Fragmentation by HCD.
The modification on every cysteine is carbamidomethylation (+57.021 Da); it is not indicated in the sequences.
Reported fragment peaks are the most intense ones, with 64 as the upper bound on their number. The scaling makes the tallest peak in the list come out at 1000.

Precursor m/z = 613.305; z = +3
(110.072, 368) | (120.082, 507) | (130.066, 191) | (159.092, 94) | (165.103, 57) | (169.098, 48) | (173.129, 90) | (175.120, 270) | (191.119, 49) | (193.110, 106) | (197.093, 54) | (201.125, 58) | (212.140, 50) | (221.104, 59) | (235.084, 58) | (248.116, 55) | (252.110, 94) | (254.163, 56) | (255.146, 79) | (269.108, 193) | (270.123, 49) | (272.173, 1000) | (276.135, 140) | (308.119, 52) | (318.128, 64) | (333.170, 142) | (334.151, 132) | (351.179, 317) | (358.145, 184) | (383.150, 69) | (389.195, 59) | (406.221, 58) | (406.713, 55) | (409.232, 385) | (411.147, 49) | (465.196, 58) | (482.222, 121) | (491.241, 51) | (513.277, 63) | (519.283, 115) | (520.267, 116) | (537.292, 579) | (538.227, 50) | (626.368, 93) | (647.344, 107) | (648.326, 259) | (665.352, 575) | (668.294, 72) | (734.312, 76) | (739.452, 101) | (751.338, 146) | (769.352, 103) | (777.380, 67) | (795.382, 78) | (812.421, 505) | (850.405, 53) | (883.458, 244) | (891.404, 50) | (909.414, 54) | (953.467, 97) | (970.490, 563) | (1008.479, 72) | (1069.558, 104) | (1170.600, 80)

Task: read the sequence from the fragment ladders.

The precursor appears at m/z 613.305 with charge 3+; its neutral mass is 1836.893 Da.

Take water plus a proton (19.018) as the start and read the y series from the C-terminus:
y1 175.120: +156.102 = R
y2 272.173: +97.053 = P
y3 409.232: +137.059 = H
y4 537.292: +128.060 = Q
y5 665.352: +128.060 = Q
y6 812.421: +147.069 = F
y7 883.458: +71.037 = A
y8 970.490: +87.032 = S
y9 1069.558: +99.068 = V
y10 1170.600: +101.042 = T
The whole peptide (MH+) lies 667.30 above the last y ion, matching an unresolved gap

b ladder from the N-terminus, baseline proton = 1.007:
b? 351.179: +350.172 = an unresolved gap
b? 482.222: +131.043 = M
b? 769.352: +287.130 = a mass that would fit M + R, or T + W

The complement of y 1170.600 lies 186.09 from b 482.222: W

What the steps support is [gap 350.172]MWTVSAFQQHPR; they leave the rest open.

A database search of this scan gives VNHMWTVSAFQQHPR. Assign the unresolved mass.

Gap 350.172 -> VNH (350.170)
Calculated mass 1836.884 Da; observed 1836.893 Da.

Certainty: 99%
Peak identities: 272.17 = y2, 537.29 = y4, 665.35 = y5, 970.49 = y8, 120.08 = F immonium, 812.42 = y6, 409.23 = y3, 110.07 = H immonium, 351.18 = b3, 175.12 = y1, 648.33 = y5-NH3, 883.46 = y7, 269.11 = int HM, 751.34 = b6-H2O, 333.17 = b3-H2O, 276.14 = int FQ, 334.15 = b3-NH3, 482.22 = b4, 520.27 = y4-NH3, 519.28 = y4-H2O, 1069.56 = y9, 769.35 = b6, 953.47 = y8-NH3, 252.11 = int NH, 159.09 = W immonium, 173.13 = int TV-CO, 1170.60 = y10, 255.15 = y2-NH3, 1008.48 = b9-H2O, 383.15 = int NHM, 318.13 = int MW, 465.20 = b4-NH3, 201.13 = int TV, 254.16 = y2-H2O, 406.71 = y6 2+, 197.09 = b2-NH3, 850.41 = b7-H2O, 491.24 = int QQHP